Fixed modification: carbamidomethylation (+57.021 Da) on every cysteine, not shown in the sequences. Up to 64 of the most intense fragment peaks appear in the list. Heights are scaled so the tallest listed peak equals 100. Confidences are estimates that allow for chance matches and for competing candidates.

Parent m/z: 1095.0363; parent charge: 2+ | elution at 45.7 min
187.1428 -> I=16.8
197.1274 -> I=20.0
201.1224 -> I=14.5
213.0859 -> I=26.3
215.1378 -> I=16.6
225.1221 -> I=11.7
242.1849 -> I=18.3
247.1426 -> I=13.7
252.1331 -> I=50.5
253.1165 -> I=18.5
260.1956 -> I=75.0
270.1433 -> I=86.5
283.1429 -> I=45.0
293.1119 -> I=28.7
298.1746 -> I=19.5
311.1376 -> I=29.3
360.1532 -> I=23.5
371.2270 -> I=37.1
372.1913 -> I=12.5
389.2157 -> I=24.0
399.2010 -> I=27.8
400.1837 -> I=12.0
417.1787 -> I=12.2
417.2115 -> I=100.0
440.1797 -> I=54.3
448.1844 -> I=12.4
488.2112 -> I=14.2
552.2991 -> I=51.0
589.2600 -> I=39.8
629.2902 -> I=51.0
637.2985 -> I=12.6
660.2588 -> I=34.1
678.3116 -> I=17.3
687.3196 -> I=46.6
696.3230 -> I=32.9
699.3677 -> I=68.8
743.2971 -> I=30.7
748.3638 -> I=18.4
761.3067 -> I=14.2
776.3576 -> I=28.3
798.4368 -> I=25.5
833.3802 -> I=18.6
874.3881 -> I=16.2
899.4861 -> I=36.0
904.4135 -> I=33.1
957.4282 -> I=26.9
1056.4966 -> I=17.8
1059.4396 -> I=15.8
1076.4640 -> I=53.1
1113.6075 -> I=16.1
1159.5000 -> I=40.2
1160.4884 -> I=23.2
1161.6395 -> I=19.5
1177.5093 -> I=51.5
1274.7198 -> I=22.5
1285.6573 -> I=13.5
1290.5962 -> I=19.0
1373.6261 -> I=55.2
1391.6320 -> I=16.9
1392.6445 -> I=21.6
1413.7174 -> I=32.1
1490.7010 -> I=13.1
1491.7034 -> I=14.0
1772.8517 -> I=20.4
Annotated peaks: 260.1956 [y2], 552.2991 [y4], 699.3677 [y5], 798.4368 [y6], 899.4861 [y7], 1113.6075 [y9], 1285.6573 [y11], 1413.7174 [y13], 1772.8517 [y16], 270.1433 [b2], 417.2115 [b3], 629.2902 [b5], 776.3576 [b6], 833.3802 [b7], 904.4135 [b8], 1076.4640 [b10], 1177.5093 [b11], 589.2600 [b11^2+], 1290.5962 [b12], 1391.6320 [b13], 696.3230 [b13^2+], 1490.7010 [b14], 242.1849 [y2-H2O], 371.2270 [y3-H2O], 252.1331 [b2-H2O], 253.1165 [b2-NH3], 399.2010 [b3-H2O], 400.1837 [b3-NH3], 1059.4396 [b10-NH3], 1159.5000 [b11-H2O], 1160.4884 [b11-NH3], 1373.6261 [b13-H2O], 687.3196 [b13-H2O^2+], 389.2157 [a3], 748.3638 [a6], 187.1428 [internal-TI-CO], 197.1274 [internal-TI-H2O], 201.1224 [internal-TV], 213.0859 [internal-PD], 215.1378 [internal-TI], 247.1426 [internal-VF], 283.1429 [internal-FY-CO], 293.1119 [internal-YE], 311.1376 [internal-FY], 360.1532 [internal-DFP], 440.1797 [internal-FYE], 488.2112 [internal-PDFGA], 1392.6445 [b13 isotope], 1491.7034 [b14 isotope]
Matches:
  (+26.02)-KDFPDFGAGDTITVFYEIK | 0.80
Precursor neutral mass: 2188.058 Da

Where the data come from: This one is from Flavobacterium johnsoniae UW101. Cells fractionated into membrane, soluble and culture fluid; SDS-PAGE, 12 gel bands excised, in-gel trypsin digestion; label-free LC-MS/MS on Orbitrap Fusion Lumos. The digestion used trypsin. Instrument: Orbitrap Fusion Lumos.